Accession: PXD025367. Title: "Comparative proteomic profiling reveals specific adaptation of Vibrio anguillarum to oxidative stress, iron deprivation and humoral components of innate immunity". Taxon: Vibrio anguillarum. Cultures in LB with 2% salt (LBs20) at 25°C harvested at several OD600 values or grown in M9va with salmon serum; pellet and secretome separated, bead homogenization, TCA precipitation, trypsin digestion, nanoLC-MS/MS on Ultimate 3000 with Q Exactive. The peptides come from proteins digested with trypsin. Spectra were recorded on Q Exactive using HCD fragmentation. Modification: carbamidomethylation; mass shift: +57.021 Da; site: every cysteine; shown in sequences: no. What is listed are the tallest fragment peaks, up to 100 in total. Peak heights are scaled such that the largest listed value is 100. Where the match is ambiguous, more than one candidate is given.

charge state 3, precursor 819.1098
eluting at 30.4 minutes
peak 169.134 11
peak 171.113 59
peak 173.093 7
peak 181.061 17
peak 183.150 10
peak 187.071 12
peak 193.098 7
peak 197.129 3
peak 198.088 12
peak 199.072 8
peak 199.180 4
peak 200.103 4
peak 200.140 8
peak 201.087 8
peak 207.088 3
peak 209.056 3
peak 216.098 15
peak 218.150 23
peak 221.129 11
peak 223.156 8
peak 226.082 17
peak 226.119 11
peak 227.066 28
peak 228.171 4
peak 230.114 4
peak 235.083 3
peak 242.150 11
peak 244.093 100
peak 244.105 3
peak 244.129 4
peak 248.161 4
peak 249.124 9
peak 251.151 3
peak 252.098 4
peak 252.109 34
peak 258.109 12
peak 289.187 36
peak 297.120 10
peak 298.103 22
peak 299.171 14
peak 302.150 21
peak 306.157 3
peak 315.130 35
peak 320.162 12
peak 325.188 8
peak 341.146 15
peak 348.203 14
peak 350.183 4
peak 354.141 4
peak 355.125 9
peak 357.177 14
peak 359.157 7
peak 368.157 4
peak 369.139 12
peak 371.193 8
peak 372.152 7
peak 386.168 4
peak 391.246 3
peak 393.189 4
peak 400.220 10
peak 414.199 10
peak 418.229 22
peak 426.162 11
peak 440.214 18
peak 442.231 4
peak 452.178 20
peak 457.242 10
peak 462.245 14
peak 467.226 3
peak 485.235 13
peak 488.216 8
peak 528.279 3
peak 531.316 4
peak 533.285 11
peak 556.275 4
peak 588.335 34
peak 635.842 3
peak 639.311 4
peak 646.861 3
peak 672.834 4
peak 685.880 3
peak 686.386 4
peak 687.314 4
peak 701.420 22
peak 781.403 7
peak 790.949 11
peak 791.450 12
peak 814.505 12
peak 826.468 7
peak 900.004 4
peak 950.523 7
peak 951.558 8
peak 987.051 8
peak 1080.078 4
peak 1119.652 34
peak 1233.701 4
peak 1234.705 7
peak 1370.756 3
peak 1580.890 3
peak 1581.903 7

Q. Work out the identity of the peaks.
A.
218.150 → y2
289.187 → y3
418.229 → y4
531.316 → y5
588.335 → y6
701.420 → y7
814.505 → y8
951.558 → y9
1119.652 → y11
1233.701 → y12
1370.756 → y13
685.880 → y13 2+
1580.890 → y15
790.949 → y15 2+
826.468 → y16 2+
900.004 → y17 2+
950.523 → y18 2+
171.113 → b2
299.171 → b3
414.199 → b4
485.235 → b5
556.275 → b6
200.140 → y2-H2O
400.220 → y4-H2O
467.226 → b5-H2O
639.311 → b7-H2O
457.242 → a5
528.279 → a6
226.119 → int(AAT-H2O)
244.129 → int(AAT)
258.109 → int(DAA)
302.150 → int(ATF-H2O)
306.157 → int(PAH)
315.130 → int(QDA)
320.162 → int(ATF)
348.203 → int(PLH)
357.177 → int(IQD)
359.157 → int(DAAT)
371.193 → int(GIEA)
386.168 → int(QDAA)
462.245 → int(PLHN)
686.386 → y13 2+ isotope
791.450 → y15 2+ isotope

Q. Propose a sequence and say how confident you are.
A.
* GIQDAATFAPLHNPAHIIGIEAAK [0.99]

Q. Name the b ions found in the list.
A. b2, b3, b4, b5 and b6.

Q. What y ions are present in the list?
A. y2, y3, y4, y5, y6, y7, y8, y9, y11, y12, y13, y15, y16, y17 and y18.